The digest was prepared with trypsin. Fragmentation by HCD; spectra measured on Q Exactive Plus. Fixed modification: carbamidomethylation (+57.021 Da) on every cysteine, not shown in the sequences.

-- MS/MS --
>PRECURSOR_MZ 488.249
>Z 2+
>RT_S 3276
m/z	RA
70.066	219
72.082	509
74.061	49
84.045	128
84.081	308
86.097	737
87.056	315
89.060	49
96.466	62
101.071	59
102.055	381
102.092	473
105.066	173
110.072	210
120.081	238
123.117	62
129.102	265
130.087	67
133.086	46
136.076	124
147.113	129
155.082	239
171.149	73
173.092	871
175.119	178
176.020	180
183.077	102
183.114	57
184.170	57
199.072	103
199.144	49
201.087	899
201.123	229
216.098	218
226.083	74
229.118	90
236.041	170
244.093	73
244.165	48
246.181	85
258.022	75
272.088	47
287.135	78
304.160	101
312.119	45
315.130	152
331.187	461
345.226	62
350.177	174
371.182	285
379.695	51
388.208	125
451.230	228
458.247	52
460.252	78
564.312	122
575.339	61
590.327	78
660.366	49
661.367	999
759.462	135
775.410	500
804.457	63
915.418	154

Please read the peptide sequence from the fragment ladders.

Precursor at m/z 488.249 and 2+, hence neutral mass 974.483 Da.

y ladder as read from the C-terminus, with water plus a proton (19.018) as the base:
y1 175.119: +156.101 = R
y2 304.160: +129.041 = E
y3 451.230: +147.070 = F
y4 564.312: +113.082 = L/I
y5 661.367: +97.055 = P
y6 775.410: +114.043 = N
Interval from the last y ion to the full peptide (MH+): 200.08 = tentatively A + E, order unknown

The b-ion series, read from the N-terminus, with a start of 1.007 (one proton):
b2 201.087: +200.080 = tentatively A + E, order unknown
b3 315.130: +114.043 = N

Result: [gap 200.080]NPLFER, incomplete where a mass is shown. Any L could be I.

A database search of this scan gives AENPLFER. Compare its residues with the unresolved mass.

AE accounts for the 200.080 gap (calc. 200.080).
Peptide mass: 974.482 Da (calculated).

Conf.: very high, 99%
Marked peaks:
y1	175.12
y2	304.16
y3	451.23
y4	564.31
y5	661.37
y5++	331.19
y6	775.41
y6++	388.21
b2	201.09
b3	315.13
y6-NH3++	379.70
b2-H2O	183.08
a2	173.09
a3	287.14
int EN-CO	216.10
int EN-H2O	226.08
int EN	244.09
imm(P)	70.07
imm(E-H2O)	84.05
imm(L/I)	86.10
imm(N)	87.06
imm(E)	102.06
imm(F)	120.08